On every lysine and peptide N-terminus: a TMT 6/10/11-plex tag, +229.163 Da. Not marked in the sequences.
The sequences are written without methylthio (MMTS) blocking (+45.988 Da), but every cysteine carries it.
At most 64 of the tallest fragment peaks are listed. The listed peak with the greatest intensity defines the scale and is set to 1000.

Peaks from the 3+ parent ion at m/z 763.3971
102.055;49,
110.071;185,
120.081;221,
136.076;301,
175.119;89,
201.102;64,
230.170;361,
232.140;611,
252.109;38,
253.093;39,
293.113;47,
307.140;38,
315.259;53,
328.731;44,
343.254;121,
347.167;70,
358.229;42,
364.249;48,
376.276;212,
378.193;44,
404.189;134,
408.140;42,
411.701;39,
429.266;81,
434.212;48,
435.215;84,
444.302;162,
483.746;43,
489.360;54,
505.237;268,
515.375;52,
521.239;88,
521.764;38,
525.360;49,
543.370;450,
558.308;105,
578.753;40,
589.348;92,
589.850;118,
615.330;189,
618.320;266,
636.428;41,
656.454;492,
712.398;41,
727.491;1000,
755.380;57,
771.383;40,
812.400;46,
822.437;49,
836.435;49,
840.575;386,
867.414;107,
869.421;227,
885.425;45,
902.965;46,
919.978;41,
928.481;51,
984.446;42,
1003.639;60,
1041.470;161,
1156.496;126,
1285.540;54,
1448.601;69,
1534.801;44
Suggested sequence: ITVIAIYEDGDGGHLTGN[+0.9840]GR, 0.99
PTMs: deamidation on N18
Formula: C96[13C]4H159N26[15N]O34
Theoretical neutral mass: 2287.1647 Da
Error: +2.1 ppm
Explained intensity: 75%
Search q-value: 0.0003
Species: Mus musculus
Observed mass: 2287.169 Da
Residues whose order the peaks leave open: none
What each peak is: [(102.055, "Imm-E"), (110.071, "Imm-H"), (136.076, "Imm-Y"), (175.119, "y1"), (230.170, "whole tag"), (232.140, "y2"), (252.109, "int. GGH"), (293.113, "int. YE"), (315.259, "a1"), (343.254, "b1"), (347.167, "y3"), (378.193, "y7^2+"), (404.189, "y4"), (408.140, "int. YED"), (435.215, "y9^2+"), (444.302, "b2"), (505.237, "y5"), (515.375, "a3"), (521.239, "y11^2+"), (525.360, "b3-H2O"), (543.370, "b3"), (578.753, "y12^2+"), (618.320, "y6"), (656.454, "b4"), (727.491, "b5"), (755.380, "y7"), (812.400, "y8"), (840.575, "b6"), (869.421, "y9"), (984.446, "y10"), (1003.639, "b7"), (1041.470, "y11"), (1156.496, "y12"), (1285.540, "y13"), (1448.601, "y14")]

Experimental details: This one is from Mus musculus. Recorded for this sample: strain: C57BL/6J; material: quadriceps muscle; extract: TiO2 phosphopeptide enrichment (acetyl-lysine flow-through); sex: male; mixed groups: young, aged, aged + Corylin, pooled reference. The protease used was trypsin. The spectra were recorded on Orbitrap Fusion Lumos.